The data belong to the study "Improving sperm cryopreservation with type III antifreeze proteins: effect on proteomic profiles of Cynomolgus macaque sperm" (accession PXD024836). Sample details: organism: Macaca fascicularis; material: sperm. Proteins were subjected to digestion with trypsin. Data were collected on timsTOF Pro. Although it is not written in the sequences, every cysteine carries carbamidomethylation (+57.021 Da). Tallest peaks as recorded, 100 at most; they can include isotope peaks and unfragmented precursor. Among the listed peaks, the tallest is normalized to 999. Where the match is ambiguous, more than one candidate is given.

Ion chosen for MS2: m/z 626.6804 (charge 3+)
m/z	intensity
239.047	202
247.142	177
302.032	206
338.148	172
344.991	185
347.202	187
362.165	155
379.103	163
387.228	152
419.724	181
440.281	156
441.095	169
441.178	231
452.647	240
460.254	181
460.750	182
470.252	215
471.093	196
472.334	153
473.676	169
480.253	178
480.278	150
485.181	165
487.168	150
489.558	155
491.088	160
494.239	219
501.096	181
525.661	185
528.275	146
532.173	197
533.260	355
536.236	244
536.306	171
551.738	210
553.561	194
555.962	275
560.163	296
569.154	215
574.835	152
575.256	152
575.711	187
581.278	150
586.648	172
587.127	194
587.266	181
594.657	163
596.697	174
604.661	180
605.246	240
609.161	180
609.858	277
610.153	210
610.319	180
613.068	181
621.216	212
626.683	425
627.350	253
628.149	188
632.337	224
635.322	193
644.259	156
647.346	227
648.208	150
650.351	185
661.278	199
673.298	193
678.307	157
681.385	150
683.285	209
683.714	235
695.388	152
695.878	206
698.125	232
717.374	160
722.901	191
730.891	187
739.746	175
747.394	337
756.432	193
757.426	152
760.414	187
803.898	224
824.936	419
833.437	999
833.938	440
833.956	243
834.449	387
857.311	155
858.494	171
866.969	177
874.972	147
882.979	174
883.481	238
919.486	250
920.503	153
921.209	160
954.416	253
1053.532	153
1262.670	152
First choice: LVFGAKEITYGNNKPVK
Estimated confidence: secure
Mods: none; Formula: C87H140N22O24; Calculated mass: 1877.0411 Da; Matched intensity: 22%; Bonds covered: 8 of 16; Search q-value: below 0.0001; Neutral mass: 1877.019 Da; Residues the ladder does not order: F3-A5, E7-I8, G11-N12, N13-K17
Matched peaks: 833.437 is y15++, 833.938 is y15++ iso1, 626.683 is p+++, 824.936 is y15-NH3++, 555.962 is y15+++, 919.486 is y8, 883.481 is y16++ iso1, 647.346 is b12++, 695.878 is y12++, 756.432 is y7, 722.901 is y13-NH3++, 460.254 is y8++, 882.979 is y16++, 858.494 is b8, 1262.670 is y11, 480.278 is b9++